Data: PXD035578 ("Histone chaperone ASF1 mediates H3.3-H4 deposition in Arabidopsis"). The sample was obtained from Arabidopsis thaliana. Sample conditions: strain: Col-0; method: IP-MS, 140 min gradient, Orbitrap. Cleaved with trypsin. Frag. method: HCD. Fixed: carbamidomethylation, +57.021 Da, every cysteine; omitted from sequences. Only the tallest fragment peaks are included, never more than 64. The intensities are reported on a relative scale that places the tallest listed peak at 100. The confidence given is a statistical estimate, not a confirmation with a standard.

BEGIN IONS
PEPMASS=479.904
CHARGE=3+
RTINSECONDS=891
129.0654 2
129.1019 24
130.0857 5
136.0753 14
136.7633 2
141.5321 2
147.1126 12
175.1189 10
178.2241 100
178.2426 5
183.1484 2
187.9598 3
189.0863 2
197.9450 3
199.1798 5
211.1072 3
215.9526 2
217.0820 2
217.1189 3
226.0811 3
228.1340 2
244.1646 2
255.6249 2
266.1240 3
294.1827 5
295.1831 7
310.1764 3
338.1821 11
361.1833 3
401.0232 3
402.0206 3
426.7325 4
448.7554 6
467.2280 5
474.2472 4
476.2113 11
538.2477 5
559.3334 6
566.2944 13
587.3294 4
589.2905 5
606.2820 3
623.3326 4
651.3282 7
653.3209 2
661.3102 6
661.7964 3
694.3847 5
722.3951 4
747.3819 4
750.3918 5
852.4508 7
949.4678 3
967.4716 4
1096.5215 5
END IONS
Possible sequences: {"VQNEDGTKVEYR": "very strong"}
Calculated monoisotopic mass: 1436.6896 Da
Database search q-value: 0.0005
Fragment annotation:
* 136.08 = imm(Y)
* 566.29 = y4
* 338.18 = y2
* 175.12 = y1
* 852.45 = y7
* 661.31 = y11-17^2
* 1096.52 = y9
* 694.38 = y5
* 467.23 = y3
* 967.47 = y8
* 426.73 = y7^2
* 211.11 = b2-17
* 949.47 = y8-18
* 228.13 = b2